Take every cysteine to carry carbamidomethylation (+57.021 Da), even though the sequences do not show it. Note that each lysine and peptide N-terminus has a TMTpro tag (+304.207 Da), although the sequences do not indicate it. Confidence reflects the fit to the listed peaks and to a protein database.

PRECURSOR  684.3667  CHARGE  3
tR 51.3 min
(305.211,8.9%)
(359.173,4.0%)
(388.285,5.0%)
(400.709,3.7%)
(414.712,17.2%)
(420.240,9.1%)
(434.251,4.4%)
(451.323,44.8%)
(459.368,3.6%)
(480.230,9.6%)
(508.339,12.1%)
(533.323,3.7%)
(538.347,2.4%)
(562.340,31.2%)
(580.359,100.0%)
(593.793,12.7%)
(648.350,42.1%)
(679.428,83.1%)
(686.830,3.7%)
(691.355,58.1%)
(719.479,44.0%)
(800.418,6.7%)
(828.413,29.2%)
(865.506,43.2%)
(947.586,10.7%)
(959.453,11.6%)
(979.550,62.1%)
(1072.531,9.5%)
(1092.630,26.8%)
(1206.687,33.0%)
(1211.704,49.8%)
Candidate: EQEHMINWVEK (0.99)
Mods: only the fixed ones | Elemental formula: C79[13C]14H145N19[15N]4O26S | Monoisotopic mass: 2050.0803 Da | Mass error: -1.0 ppm | Intensity explained: 68% | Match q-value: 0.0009 | Source protein: ATP synthase peripheral stalk subunit b, mitochondrial (ATP5PB, P24539) | Protein's organism: Homo sapiens | Precursor neutral mass: 2050.078 Da | Order not fixed by the main ion series: Q2-E3
Assigned peaks: 305.21 -> cleaved tag, 359.17 -> internal MIN, 414.71 -> b4++, 434.25 -> b1, 451.32 -> y1, 480.23 -> b5++, 580.36 -> y2, 593.79 -> b7++, 679.43 -> y3, 686.83 -> b8++, 691.36 -> b3, 800.42 -> y10-H2O++, 828.41 -> b4, 865.51 -> y4, 959.45 -> b5, 979.55 -> y5, 1072.53 -> b6, 1092.63 -> y6

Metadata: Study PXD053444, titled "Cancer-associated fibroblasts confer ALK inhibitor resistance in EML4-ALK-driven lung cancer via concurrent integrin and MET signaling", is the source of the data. Organism(s): Homo sapiens. The sample: run type: fraction series; extract: whole proteome (no phospho-enrichment); tmt channels: vehicle (DMSO) or ALK inhibitor (AL1), monoculture or coculture with fibroblasts, 4 replicates each; fraction: 12. Digestion enzyme: trypsin. Which instrument? Q Exactive.